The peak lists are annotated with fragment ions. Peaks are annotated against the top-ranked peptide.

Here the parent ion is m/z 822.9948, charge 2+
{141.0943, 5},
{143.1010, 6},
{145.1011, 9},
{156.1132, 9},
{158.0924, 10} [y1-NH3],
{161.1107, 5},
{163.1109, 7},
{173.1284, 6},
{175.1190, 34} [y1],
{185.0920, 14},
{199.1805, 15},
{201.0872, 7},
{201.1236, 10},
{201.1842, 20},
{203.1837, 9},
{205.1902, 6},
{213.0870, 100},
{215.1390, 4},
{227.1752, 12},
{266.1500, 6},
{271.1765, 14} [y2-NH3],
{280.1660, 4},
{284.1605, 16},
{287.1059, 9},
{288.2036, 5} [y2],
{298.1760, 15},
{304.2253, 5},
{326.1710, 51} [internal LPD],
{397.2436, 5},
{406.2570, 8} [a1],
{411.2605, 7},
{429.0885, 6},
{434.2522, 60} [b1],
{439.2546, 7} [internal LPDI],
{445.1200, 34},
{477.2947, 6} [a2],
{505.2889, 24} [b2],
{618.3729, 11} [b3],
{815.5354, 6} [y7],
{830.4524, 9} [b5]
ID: [iTRAQ8plex]-EALPDILTSIIR (99%)
Chemical formula: C67[13C]7H129N18[15N]O22
Calculated mass: 1643.9765 Da
Matched intensity: 41%
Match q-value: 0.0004
Measured neutral mass: 1643.975 Da
Order taken from the database: P4-D5, I6-I10

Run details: Taxon: Rattus rattus. Enzyme used for proteolysis: trypsin. Which instrument and fragmentation? LTQ Orbitrap Velos and HCD.